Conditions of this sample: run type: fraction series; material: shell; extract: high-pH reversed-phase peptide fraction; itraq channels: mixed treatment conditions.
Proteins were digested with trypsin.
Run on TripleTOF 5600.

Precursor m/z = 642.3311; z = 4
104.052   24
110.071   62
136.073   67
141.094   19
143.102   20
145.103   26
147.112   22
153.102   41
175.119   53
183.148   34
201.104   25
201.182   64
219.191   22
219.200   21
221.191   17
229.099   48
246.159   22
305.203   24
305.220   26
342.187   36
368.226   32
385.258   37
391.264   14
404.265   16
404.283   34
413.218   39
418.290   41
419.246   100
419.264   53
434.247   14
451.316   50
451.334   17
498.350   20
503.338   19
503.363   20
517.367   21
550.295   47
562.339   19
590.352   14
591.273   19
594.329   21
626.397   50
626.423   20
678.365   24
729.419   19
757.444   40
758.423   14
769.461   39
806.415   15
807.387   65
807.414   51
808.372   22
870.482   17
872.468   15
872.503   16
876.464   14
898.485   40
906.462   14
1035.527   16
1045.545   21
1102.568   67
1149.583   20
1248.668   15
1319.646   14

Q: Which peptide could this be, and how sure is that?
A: [+304.2054]-NMQEVPMLAVNYDMGALPIR 0.99

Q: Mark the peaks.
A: M immonium (104.052) | Y immonium (136.073) | y1 (175.119) | int(PML) (342.187) | y3-NH3 (368.226) | y3 (385.258) | a1 (391.264) | b1 (419.264) | y4 (498.350) | b2 (550.295) | y6 (626.397) | b3 (678.365) | y7 (757.444) | b4 (807.387) | y8 (872.468) | b5 (906.462) | y9 (1035.527) | y10 (1149.583)